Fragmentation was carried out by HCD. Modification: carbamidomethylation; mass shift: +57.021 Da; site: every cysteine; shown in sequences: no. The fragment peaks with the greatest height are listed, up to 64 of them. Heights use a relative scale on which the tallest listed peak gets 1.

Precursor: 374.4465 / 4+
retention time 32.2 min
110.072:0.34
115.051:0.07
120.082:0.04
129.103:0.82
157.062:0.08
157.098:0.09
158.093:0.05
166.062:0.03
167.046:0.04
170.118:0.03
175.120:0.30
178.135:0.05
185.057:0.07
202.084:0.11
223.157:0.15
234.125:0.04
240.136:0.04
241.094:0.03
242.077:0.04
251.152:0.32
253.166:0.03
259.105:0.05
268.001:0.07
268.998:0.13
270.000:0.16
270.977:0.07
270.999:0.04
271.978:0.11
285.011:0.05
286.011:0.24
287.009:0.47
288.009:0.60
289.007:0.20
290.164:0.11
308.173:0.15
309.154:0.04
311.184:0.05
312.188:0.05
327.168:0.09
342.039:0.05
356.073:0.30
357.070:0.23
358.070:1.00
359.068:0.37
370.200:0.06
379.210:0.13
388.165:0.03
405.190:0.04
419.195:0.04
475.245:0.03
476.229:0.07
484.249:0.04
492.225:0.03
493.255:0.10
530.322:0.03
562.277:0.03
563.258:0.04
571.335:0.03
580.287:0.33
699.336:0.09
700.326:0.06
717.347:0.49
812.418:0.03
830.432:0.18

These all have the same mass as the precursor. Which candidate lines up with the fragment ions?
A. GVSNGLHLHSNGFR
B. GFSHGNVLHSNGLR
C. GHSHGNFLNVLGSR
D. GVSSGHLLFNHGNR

A, GVSNGLHLHSNGFR. Number of matched b and y ions: 8 for A, 3 for B, 1 for C and 2 for D.

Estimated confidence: 99%
Interpreted peaks: {"imm. H": 110.072, "imm. F": 120.082, "a2": 129.103, "b2": 157.098, "y1-NH3": 158.093, "y1": 175.120, "internal SNG-H2O": 241.094, "internal SNG": 259.105, "internal GLH": 308.173, "y3": 379.210, "y8-H2O++": 475.245, "y4-NH3": 476.229, "y8++": 484.249, "y4": 493.255, "y5-H2O": 562.277, "y5-NH3": 563.258, "y5": 580.287, "y6-H2O": 699.336, "y6-NH3": 700.326, "y6": 717.347, "y7-H2O": 812.418, "y7": 830.432}